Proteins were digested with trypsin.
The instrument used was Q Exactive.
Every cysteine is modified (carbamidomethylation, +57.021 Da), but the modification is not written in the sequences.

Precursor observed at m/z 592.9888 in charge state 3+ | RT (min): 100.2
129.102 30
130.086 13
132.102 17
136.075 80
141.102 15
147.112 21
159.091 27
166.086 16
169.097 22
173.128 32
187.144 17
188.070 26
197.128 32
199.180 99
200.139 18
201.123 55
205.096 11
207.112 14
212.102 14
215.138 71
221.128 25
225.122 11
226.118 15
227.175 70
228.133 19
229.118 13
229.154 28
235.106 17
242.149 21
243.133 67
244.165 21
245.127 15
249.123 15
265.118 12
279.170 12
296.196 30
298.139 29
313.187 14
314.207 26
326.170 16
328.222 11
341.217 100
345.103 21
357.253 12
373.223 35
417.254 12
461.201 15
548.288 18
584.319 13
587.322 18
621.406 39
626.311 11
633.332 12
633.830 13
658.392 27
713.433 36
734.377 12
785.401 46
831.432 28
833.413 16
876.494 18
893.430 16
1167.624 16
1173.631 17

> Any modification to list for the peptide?
No modification to report.

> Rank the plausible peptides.
IEITFPAEYPFKPPK
Match probability: 99%

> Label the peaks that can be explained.
147.112 [y1], 244.165 [y2], 341.217 [y3], 713.433 [y6], 876.494 [y7], 1173.631 [y10], 587.322 [y10^2], 243.133 [b2], 129.102 [y1-H2O], 130.086 [y1-NH3], 225.122 [b2-H2O], 215.138 [a2], 328.222 [a3], 298.139 [int PAE], 373.223 [int PFK], 461.201 [int PAEY], 136.075 [imm. Y]

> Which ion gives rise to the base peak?
Ion y3 is the peak at m/z 341.217: the last 3 residues (PPK), charge 1+.

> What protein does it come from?
E2 ubiquitin-conjugating enzyme (ube2l3a, Q6IQK2), residues 53 to 67.

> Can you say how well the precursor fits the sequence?
Theory gives m/z 592.9905; the error is then -2.9 ppm.